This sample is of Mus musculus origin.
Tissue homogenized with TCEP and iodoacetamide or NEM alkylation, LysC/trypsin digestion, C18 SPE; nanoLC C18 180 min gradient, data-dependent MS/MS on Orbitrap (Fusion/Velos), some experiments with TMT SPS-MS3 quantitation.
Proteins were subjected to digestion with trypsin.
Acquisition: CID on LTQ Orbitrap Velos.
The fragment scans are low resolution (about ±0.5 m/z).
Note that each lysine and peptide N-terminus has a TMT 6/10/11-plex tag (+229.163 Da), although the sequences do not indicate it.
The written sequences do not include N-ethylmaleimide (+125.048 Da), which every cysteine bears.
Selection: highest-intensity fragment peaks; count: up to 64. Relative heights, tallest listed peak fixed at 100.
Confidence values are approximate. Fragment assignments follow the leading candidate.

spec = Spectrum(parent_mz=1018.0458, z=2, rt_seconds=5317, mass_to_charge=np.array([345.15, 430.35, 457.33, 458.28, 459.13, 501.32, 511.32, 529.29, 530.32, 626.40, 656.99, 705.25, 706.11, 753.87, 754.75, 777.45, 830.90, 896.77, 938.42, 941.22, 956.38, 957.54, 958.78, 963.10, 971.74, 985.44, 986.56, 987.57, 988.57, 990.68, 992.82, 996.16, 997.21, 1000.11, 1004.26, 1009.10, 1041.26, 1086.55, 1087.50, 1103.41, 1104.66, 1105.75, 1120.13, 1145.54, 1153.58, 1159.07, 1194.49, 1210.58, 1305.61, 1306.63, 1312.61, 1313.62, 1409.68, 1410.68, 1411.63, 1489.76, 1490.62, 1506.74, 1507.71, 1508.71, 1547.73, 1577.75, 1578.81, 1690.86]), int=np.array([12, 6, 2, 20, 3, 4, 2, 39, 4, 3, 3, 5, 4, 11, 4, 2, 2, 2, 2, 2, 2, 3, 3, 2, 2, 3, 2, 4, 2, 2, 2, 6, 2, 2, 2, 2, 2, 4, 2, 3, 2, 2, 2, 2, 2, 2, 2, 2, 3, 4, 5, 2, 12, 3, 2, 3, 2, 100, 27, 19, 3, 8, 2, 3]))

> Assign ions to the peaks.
{"345.15": "b1", "430.35": "a2", "458.28": "b2", "459.13": "b2 iso1", "501.32": "a3", "511.32": "b3-H2O", "529.29": "b3", "530.32": "b3 iso1", "626.40": "b4", "656.99": "y10++", "753.87": "y12++", "957.54": "y7", "1086.55": "y8", "1087.50": "y8 iso1", "1306.63": "b9", "1312.61": "y10", "1313.62": "y10 iso1", "1409.68": "y11", "1410.68": "y11 iso1", "1489.76": "y12-NH3", "1490.62": "y12-NH3 iso1", "1506.74": "y12", "1507.71": "y12 iso1", "1547.73": "b11", "1577.75": "y13", "1578.81": "y13 iso1", "1690.86": "y14"}

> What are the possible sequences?
DLAPPPEECLQLISR
Confidence: secure, 99%

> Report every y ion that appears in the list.
y7, y8, y10, y11, y12, y13 and y14.

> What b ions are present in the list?
b1, b2, b3, b4, b9 and b11.

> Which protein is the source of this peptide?
Nuclear pore complex protein Nup88 (Nup88, Q8CEC0), residues 559 to 573.

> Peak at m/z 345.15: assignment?
Ion: b1. m/z: 345.15. Corresponds to the first residue (D), charge 1+.